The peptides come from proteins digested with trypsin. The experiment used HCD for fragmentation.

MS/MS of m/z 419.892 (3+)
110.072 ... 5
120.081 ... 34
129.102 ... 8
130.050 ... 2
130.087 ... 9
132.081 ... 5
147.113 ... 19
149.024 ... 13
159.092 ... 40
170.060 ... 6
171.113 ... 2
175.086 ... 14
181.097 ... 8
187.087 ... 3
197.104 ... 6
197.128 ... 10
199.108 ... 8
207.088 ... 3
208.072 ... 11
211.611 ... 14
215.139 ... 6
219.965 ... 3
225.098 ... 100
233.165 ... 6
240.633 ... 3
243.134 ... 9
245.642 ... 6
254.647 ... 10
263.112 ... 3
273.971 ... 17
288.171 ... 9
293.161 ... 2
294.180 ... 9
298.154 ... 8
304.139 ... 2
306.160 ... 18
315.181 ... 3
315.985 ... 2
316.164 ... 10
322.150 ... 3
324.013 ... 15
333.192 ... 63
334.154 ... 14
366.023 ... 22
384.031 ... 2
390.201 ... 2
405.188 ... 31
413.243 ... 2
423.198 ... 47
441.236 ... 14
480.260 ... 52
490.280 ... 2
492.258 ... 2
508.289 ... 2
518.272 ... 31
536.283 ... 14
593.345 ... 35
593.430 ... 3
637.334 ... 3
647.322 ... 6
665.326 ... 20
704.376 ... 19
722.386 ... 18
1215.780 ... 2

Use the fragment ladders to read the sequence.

Precursor m/z 419.892, charge 3+, neutral mass 1256.654 Da.

y ions read from the C-terminal end; the starting point is water plus a proton (19.018):
y1 147.113: +128.095 = K
y2 333.192: +186.079 = W
y3 480.260: +147.068 = F
y4 593.345: +113.085 = L/I
y5 722.386: +129.041 = a mass that would fit E
Last y -> MH+ (whole peptide): 535.28 = an unassigned stretch

b ladder as read from the N-terminus, with a proton (1.007) as the base:
b2 225.098: +224.091 = a mass that would fit H + S
b3 322.150: +97.052 = P
b4 423.198: +101.048 = T
b5 536.283: +113.085 = L/I
b6 665.326: +129.043 = a mass that would fit E

From these steps alone: [224.091]PTL[129.043]LFWK. Any L could be I.

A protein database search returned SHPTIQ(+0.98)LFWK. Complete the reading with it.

The gap of 224.091 is SH, calculated 224.091.
The gap of 129.043 is Q(+0.98), calculated 129.043.
Calculated mass 1256.655 Da; observed 1256.654 Da.

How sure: very high, 99%
Assignments: 110.072: Imm-H, 120.081: Imm-F, 129.102: y1-H2O, 130.087: y1-NH3, 147.113: y1, 159.092: Imm-W, 171.113: internal PT-CO, 181.097: internal PT-H2O, 197.104: a2, 197.128: internal TI-H2O, 199.108: internal PT, 207.088: b2-H2O, 215.139: internal TI, 225.098: b2, 240.633: y3++, 243.134: internal IQ(+0.98), 304.139: b3-H2O, 306.160: internal FW-CO, 315.181: y2-H2O, 316.164: y2-NH3, 322.150: b3, 333.192: y2, 334.154: internal FW, 390.201: internal Q(+0.98)LF, 405.188: b4-H2O, 423.198: b4, 441.236: internal PTIQ(+0.98), 480.260: y3, 508.289: y8-H2O++, 518.272: b5-H2O, 536.283: b5, 593.345: y4, 637.334: a6, 665.326: b6, 722.386: y5